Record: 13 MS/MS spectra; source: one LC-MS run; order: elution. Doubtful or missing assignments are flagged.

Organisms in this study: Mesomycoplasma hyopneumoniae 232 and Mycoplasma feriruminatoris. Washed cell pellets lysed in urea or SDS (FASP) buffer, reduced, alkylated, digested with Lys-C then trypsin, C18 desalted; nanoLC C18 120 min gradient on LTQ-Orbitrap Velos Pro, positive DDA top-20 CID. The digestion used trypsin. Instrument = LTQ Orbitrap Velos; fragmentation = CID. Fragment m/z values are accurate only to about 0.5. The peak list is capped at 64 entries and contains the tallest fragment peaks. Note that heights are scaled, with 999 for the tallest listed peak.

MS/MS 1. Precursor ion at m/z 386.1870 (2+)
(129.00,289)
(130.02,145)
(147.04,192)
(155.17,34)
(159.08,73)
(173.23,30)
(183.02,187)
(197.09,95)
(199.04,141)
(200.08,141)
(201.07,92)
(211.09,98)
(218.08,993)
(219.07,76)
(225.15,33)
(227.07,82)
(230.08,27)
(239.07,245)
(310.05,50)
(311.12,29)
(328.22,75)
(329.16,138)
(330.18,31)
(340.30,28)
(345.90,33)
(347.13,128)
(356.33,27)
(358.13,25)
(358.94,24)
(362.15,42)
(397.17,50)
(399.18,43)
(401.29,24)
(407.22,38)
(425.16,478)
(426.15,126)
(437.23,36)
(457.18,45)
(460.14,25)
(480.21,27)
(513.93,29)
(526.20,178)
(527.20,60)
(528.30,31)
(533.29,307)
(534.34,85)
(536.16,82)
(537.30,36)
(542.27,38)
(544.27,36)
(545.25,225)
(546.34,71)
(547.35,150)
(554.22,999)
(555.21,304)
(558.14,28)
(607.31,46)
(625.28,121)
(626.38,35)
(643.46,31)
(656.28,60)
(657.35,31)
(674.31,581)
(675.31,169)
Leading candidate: unknown
Measured neutral mass: 770.359 Da

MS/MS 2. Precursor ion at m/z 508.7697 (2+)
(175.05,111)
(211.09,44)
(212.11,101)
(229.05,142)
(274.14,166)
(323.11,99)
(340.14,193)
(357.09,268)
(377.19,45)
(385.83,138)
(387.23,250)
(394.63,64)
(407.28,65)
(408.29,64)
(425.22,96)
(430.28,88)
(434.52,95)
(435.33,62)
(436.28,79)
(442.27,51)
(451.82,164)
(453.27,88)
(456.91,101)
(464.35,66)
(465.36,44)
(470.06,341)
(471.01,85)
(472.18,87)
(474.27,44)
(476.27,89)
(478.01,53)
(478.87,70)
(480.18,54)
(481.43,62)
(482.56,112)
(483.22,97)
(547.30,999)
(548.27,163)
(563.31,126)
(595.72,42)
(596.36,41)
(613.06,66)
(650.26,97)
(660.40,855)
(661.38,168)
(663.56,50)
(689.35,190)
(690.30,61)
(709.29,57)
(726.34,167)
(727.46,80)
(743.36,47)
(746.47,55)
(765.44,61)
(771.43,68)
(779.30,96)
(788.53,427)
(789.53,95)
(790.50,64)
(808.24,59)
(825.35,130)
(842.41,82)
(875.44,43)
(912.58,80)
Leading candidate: NNQIC[Carbamidomethyl]LVR
Probability correct: 98%
Protein match: Proline--tRNA ligase (proS, Q600Q7); Measured neutral mass: 1015.525 Da; Residues whose order the peaks leave open: none
What each peak is: [(175.05, "y1"), (211.09, "b2-H2O"), (212.11, "b2-NH3"), (229.05, "b2"), (274.14, "y2"), (340.14, "b3-NH3"), (357.09, "b3"), (387.23, "y3"), (442.27, "a4"), (451.82, "y7 2+"), (453.27, "b4-NH3"), (470.06, "b4"), (471.01, "b4 isotope"), (547.30, "y4"), (548.27, "y4 isotope"), (660.40, "y5"), (661.38, "y5 isotope"), (726.34, "b6-NH3"), (727.46, "b6-NH3 isotope"), (743.36, "b6"), (771.43, "y6-NH3"), (788.53, "y6"), (789.53, "y6 isotope"), (825.35, "b7-NH3"), (842.41, "b7")]

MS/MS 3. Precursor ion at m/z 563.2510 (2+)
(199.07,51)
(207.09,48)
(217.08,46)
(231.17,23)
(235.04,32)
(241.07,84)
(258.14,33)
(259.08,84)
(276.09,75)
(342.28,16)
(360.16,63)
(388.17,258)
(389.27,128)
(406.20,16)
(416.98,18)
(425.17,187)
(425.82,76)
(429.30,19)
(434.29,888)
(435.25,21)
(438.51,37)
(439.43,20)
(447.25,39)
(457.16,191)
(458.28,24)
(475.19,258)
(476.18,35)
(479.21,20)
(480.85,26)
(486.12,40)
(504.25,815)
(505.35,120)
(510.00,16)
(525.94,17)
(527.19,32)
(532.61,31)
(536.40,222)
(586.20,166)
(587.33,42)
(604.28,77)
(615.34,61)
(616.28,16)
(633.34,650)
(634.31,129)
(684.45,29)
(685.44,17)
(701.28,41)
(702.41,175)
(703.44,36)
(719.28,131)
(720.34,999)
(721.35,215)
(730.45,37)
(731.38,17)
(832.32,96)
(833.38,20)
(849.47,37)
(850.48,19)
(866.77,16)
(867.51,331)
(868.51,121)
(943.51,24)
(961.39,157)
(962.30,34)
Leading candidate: EEFSEDLEK
Probability correct: 98%
Protein match: Ribosome releasing factor (frr, Q600A5); Measured neutral mass: 1124.487 Da; Residues whose order the peaks leave open: E8-K9
What each peak is: [(231.17, "a2"), (241.07, "b2-H2O"), (258.14, "y2-H2O"), (259.08, "b2"), (276.09, "y2"), (388.17, "b3-H2O"), (389.27, "y3"), (406.20, "b3"), (425.17, "y7-H2O 2+"), (434.29, "y7 2+"), (475.19, "b4-H2O"), (504.25, "y4"), (505.35, "y4 isotope"), (604.28, "b5-H2O"), (615.34, "y5-H2O"), (633.34, "y5"), (634.31, "y5 isotope"), (702.41, "y6-H2O"), (703.44, "y6-H2O isotope"), (719.28, "b6-H2O"), (720.34, "y6"), (721.35, "y6 isotope"), (832.32, "b7-H2O"), (833.38, "b7-H2O isotope"), (849.47, "y7-H2O"), (867.51, "y7"), (868.51, "y7 isotope"), (961.39, "b8-H2O"), (962.30, "b8-H2O isotope")]

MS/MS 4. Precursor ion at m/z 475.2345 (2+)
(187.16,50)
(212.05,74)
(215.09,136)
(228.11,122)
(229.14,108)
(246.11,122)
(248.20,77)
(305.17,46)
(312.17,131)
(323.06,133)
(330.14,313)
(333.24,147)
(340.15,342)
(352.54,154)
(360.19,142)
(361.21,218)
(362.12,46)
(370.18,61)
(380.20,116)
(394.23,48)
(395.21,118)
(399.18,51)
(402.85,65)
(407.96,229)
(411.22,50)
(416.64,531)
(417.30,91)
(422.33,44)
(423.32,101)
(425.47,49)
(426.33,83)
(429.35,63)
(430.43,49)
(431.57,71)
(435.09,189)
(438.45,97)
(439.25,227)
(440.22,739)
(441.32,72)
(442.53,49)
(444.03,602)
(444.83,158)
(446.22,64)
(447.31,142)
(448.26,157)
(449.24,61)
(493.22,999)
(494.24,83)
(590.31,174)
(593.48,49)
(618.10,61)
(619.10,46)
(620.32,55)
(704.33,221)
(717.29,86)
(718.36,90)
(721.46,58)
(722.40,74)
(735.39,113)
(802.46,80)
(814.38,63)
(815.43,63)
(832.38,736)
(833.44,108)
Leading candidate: ITDYPNQV
Probability correct: 95%
Protein match: Nucleoid-associated protein mhp122 (mhp122, Q601S9); Measured neutral mass: 948.454 Da; Residues whose order the peaks leave open: I1-T2
What each peak is: [(187.16, "a2"), (215.09, "b2"), (228.11, "y2-H2O"), (246.11, "y2"), (312.17, "b3-H2O"), (330.14, "b3"), (360.19, "y3"), (439.25, "y4-H2O"), (440.22, "y4-NH3"), (441.32, "y4-NH3 isotope"), (493.22, "b4"), (494.24, "b4 isotope"), (590.31, "b5"), (620.32, "y5"), (704.33, "b6"), (717.29, "y6-H2O"), (735.39, "y6"), (814.38, "b7-H2O"), (815.43, "b7-NH3"), (832.38, "b7"), (833.44, "b7 isotope")]

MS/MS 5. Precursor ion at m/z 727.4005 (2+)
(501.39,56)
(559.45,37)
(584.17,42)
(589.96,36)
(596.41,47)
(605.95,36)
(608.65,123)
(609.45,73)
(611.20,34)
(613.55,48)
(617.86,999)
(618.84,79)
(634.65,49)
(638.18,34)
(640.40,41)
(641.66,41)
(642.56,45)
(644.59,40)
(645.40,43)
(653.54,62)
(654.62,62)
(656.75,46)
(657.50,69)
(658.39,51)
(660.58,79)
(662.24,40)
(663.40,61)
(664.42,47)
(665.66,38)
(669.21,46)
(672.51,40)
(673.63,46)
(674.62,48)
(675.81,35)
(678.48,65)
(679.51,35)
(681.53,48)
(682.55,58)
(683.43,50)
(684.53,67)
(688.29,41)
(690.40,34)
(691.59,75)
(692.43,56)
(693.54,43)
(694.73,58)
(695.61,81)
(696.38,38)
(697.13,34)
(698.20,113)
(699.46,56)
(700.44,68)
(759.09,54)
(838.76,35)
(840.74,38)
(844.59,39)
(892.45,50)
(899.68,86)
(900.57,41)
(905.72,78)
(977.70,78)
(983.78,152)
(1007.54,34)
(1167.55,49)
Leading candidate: unassigned
Measured neutral mass: 1452.786 Da

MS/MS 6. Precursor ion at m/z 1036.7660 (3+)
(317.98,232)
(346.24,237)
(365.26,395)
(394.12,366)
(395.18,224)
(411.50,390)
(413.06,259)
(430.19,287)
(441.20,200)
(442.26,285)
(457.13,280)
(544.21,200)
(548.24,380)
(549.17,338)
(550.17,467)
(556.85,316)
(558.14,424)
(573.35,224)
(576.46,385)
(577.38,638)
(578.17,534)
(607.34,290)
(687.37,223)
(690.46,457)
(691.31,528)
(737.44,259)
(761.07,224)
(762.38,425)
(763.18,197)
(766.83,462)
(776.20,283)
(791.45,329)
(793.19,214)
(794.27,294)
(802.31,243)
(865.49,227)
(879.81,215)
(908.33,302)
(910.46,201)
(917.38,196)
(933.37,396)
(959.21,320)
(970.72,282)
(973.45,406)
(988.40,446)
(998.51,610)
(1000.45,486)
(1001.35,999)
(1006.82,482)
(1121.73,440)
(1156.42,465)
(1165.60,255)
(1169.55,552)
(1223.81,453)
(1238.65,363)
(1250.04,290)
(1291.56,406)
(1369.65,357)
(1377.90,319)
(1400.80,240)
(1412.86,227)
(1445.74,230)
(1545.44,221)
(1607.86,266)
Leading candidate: unidentified
Measured neutral mass: 3107.276 Da

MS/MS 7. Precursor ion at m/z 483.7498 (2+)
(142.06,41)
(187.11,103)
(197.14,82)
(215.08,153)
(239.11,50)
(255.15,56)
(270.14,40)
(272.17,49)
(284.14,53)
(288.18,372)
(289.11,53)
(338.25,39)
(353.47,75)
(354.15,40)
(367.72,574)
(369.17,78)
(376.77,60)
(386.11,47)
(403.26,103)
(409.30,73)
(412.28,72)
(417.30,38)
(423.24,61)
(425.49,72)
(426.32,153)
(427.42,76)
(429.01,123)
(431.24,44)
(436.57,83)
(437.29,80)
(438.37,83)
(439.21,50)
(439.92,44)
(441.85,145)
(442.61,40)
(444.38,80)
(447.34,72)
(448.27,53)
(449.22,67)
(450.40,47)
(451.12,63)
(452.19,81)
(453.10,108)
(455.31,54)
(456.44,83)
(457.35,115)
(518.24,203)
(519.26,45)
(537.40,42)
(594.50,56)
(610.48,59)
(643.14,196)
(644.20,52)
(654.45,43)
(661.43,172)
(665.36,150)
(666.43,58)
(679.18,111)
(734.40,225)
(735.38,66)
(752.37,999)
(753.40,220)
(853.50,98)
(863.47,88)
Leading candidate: LTSFDDIR
Probability correct: 95%
Protein match: Uncharacterized protein (mhp565, Q5ZZZ2); Measured neutral mass: 965.485 Da; Residues whose order the peaks leave open: I7-R8
What each peak is: [(187.11, "a2"), (197.14, "b2-H2O"), (215.08, "b2"), (270.14, "y2-H2O"), (284.14, "b3-H2O"), (288.18, "y2"), (367.72, "y6-H2O 2+"), (376.77, "y6 2+"), (386.11, "y3-NH3"), (403.26, "y3"), (431.24, "b4-H2O"), (449.22, "b4"), (518.24, "y4"), (519.26, "y4 isotope"), (665.36, "y5"), (666.43, "y5 isotope"), (679.18, "b6"), (734.40, "y6-H2O"), (752.37, "y6"), (753.40, "y6 isotope"), (853.50, "y7")]

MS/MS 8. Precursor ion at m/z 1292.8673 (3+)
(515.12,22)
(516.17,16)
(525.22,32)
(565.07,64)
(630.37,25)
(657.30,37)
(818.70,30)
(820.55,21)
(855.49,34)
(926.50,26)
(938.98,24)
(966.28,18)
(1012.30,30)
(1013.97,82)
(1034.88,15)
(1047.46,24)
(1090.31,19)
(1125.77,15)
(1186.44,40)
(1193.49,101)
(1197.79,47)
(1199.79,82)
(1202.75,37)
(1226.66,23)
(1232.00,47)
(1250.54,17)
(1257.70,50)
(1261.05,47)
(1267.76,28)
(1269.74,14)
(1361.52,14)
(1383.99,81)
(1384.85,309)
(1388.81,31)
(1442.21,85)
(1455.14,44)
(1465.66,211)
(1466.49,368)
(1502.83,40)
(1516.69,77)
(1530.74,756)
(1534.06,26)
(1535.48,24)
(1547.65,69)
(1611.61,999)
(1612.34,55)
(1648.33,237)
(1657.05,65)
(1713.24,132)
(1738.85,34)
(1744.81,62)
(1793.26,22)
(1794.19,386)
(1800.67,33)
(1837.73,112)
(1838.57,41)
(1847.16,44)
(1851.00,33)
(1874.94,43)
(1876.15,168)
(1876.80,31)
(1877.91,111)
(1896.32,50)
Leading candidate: no reliable match
Measured neutral mass: 3875.580 Da

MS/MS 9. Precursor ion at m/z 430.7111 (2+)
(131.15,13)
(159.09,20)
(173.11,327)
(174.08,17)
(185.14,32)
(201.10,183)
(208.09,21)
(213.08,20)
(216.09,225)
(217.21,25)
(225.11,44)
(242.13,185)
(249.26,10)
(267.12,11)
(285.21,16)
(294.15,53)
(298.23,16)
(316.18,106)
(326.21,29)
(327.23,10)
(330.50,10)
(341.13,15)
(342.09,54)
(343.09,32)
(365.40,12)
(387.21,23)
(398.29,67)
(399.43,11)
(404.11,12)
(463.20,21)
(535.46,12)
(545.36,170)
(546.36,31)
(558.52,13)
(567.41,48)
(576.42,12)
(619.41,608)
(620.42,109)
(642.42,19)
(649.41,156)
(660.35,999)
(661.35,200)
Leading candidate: not identified
Measured neutral mass: 859.408 Da

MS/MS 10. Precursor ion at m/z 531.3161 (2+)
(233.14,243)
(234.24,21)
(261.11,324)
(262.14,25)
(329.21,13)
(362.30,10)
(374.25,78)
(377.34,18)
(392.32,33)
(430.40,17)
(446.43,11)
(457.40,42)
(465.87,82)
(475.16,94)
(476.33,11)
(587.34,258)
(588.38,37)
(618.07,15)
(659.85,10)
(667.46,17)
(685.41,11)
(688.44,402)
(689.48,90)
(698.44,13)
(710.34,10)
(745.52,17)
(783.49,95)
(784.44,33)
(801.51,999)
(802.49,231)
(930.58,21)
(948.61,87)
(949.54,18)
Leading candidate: IFLTPITEK
Probability correct: 95%
Protein match: PDxFFG protein (mhp165, Q601N7); Measured neutral mass: 1060.618 Da; Residues whose order the peaks leave open: P5-I6, T7-K9
What each peak is: [(233.14, "a2"), (261.11, "b2"), (374.25, "b3"), (392.32, "y7-H2O 2+"), (457.40, "b4-H2O"), (465.87, "y8-H2O 2+"), (475.16, "b4 or y8 2+"), (587.34, "y5"), (588.38, "y5 isotope"), (667.46, "b6-H2O"), (685.41, "b6"), (688.44, "y6"), (689.48, "y6 isotope"), (783.49, "y7-H2O"), (801.51, "y7"), (802.49, "y7 isotope"), (930.58, "y8-H2O"), (948.61, "y8"), (949.54, "y8 isotope")]

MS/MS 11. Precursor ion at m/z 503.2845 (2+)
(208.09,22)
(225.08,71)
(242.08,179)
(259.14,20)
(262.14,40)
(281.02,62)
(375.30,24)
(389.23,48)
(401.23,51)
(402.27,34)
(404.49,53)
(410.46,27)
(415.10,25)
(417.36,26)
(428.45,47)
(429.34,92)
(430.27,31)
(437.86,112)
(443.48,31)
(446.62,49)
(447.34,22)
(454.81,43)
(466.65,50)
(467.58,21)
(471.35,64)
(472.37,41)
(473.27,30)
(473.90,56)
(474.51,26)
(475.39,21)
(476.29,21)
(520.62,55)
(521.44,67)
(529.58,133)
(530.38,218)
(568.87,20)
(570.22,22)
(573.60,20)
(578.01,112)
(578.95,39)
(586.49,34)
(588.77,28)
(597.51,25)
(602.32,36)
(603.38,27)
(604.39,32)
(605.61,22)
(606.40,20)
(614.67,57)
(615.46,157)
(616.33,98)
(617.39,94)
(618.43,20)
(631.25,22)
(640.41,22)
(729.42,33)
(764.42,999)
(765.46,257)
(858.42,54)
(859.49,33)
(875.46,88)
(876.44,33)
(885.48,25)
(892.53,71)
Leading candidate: IQFELIDK
Probability correct: 90%
Protein match: DNA topoisomerase (ATP-hydrolyzing) (gyrB, Q601D2); Measured neutral mass: 1004.554 Da; Residues whose order the peaks leave open: E4-L5, D7-K8
What each peak is: [(225.08, "b2-NH3"), (242.08, "b2"), (262.14, "y2"), (375.30, "y3"), (389.23, "b3"), (437.86, "y7-H2O 2+"), (471.35, "y4-NH3"), (631.25, "b5"), (764.42, "y6"), (765.46, "y6 isotope"), (875.46, "y7-NH3"), (876.44, "y7-NH3 isotope"), (892.53, "y7")]

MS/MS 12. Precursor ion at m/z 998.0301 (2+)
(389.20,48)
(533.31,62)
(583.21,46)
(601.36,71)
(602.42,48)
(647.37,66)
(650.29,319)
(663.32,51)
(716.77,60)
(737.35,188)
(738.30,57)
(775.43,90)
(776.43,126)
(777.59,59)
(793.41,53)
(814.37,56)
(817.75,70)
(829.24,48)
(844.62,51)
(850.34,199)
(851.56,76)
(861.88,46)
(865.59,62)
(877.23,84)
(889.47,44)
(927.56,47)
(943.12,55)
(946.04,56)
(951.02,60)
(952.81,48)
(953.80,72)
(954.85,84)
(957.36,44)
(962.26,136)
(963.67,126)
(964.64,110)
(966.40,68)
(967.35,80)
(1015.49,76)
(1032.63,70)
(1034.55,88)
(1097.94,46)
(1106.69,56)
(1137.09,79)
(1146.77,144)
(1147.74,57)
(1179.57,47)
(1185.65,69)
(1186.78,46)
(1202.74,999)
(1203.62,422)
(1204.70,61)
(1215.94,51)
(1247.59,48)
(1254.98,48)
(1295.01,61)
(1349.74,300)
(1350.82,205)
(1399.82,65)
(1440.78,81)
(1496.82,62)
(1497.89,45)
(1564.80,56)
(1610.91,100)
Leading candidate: IGLTNFFPAAILSPENYK
Probability correct: 99%
Protein match: Cytosine-specific methyltransferase (mhp633, Q5ZZS4); Measured neutral mass: 1994.046 Da; Residues whose order the peaks leave open: I1-T4, P8-A9, P14-K18
What each peak is: [(650.29, "y5"), (737.35, "y6"), (738.30, "y6 isotope"), (775.43, "b7-H2O"), (776.43, "b7-NH3"), (777.59, "b7-NH3 isotope"), (793.41, "b7"), (850.34, "y7"), (963.67, "y8"), (1015.49, "b10-NH3"), (1032.63, "b10"), (1034.55, "y9"), (1185.65, "y11-NH3"), (1186.78, "y11-NH3 isotope"), (1202.74, "y11"), (1203.62, "y11 isotope"), (1349.74, "y12"), (1350.82, "y12 isotope"), (1496.82, "y13"), (1497.89, "y13 isotope"), (1610.91, "y14")]

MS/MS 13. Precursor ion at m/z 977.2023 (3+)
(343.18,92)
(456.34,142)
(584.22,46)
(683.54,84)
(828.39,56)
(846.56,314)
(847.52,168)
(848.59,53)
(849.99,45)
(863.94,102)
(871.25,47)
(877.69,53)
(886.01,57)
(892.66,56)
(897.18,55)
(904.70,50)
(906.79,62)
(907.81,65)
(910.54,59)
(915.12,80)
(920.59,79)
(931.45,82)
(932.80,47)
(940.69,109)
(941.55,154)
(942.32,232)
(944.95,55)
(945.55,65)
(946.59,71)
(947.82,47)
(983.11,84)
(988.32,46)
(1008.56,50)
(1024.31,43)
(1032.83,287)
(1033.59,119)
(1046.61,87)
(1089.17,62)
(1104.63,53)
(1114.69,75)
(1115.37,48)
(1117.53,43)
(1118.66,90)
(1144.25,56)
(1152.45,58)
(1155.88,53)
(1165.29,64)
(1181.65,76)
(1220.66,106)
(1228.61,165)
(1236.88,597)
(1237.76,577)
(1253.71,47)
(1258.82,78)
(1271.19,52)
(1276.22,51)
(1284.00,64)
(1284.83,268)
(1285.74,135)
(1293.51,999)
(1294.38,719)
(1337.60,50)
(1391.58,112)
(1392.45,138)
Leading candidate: unassigned
Measured neutral mass: 2928.585 Da